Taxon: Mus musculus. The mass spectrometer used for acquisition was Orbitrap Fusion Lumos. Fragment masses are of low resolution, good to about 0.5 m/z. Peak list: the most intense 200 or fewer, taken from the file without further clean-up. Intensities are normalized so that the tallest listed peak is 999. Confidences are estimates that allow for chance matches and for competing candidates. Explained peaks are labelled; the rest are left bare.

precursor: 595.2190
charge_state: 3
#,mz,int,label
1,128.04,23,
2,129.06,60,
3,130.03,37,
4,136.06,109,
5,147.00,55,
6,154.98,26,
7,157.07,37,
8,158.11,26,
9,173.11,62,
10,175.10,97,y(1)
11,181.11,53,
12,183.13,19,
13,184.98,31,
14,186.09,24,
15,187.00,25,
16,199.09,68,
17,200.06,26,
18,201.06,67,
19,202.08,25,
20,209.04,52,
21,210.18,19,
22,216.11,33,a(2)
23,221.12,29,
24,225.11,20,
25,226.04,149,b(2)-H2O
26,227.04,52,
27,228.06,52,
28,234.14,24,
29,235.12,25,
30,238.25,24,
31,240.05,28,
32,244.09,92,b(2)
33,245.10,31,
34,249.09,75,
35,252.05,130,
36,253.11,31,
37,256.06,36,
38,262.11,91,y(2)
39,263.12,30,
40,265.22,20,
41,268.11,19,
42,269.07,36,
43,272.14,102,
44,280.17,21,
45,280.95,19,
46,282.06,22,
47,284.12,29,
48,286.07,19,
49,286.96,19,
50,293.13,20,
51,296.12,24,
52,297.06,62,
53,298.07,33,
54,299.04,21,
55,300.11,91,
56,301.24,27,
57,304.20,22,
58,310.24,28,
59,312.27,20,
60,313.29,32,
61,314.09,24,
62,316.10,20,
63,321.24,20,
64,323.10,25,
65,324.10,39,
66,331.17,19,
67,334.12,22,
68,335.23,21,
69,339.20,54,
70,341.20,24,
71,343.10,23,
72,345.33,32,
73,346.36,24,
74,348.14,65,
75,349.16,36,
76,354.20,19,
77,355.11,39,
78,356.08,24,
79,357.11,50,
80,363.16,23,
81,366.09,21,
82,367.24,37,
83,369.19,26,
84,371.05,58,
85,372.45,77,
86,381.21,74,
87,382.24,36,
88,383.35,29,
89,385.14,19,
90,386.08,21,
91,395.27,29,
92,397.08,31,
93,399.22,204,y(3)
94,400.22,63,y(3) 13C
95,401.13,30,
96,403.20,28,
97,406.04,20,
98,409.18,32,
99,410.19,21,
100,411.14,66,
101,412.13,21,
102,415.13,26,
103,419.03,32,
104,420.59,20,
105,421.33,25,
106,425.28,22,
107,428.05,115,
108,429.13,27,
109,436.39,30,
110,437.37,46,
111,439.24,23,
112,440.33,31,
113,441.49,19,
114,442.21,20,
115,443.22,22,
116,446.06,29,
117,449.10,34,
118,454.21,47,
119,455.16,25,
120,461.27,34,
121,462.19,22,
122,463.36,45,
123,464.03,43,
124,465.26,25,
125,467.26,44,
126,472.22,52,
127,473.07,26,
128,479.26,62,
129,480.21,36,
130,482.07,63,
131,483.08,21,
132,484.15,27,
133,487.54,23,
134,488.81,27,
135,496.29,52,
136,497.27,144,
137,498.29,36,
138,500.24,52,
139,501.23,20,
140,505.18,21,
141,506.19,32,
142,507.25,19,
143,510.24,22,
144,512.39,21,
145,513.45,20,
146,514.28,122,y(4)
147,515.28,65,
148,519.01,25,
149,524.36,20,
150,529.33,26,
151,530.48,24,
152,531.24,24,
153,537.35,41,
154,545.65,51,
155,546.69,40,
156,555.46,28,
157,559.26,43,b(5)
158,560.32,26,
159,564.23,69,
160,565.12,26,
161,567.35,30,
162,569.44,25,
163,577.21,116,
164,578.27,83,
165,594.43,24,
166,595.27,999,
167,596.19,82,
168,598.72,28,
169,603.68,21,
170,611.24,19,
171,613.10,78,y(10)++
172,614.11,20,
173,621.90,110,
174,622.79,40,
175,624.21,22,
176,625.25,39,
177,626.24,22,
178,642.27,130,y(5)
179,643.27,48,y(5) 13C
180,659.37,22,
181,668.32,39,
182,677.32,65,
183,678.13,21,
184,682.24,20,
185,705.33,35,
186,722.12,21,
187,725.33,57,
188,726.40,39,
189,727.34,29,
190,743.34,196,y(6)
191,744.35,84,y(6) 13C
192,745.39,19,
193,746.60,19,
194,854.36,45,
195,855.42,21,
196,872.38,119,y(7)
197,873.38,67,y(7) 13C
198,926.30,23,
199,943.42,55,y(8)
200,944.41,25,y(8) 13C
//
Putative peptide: ENAEDS[Phospho]DAETQDHSR
Probability: 0.99
Molecular formula: C64H99N22O36P | Monoisotopic mass: 1782.6330 Da | Mass error: +1.2 ppm | Taxon: Mus musculus | Precursor neutral mass: 1782.635 Da